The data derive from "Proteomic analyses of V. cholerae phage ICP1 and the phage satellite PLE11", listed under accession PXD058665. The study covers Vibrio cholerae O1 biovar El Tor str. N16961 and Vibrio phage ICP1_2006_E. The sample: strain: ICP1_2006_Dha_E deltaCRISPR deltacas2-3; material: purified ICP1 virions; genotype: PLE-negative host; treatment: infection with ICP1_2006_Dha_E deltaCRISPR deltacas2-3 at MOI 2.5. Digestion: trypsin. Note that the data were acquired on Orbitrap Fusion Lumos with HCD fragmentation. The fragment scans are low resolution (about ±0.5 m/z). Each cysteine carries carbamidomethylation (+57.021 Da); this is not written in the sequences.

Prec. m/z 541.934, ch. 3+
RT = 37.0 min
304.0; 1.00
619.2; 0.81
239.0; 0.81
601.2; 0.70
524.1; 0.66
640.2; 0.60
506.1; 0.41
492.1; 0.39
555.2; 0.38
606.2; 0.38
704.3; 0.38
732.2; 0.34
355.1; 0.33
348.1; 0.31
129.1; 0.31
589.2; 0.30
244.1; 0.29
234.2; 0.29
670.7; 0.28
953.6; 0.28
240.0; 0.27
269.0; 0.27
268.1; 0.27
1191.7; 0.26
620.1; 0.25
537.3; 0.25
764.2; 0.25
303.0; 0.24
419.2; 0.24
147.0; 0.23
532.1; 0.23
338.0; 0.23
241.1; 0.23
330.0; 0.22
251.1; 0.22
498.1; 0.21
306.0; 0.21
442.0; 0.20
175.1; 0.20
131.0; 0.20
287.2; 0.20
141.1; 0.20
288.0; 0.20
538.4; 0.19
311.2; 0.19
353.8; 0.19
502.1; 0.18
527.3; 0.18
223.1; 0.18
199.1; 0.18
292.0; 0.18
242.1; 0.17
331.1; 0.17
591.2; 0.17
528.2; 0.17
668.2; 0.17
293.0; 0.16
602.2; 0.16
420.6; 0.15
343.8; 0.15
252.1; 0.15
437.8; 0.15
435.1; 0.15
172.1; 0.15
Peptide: M[Oxidation]RDLSLQSANGSNSK 0.99
Elemental formula: C63H110N22O26S
Share of listed intensity explained: 37%
Bonds covered: 12 of 14
Precursor neutral mass: 1622.780 Da
Residues whose order the peaks leave open: M1-R2, S8-A9
Matched peaks: 304.0: b(2); 619.2: b(5); 601.2: b(5)-H2O; 492.1: y(5); 606.2: y(6); 704.3: a(6); 732.2: b(6); 348.1: y(3); 129.1: y(1)-H2O; 589.2: y(6)-NH3; 234.2: y(2); 620.1: b(5) iso1; 764.2: y(8); 419.2: b(3); 147.0: y(1); 532.1: b(4); 591.2: a(5); 435.1: y(4)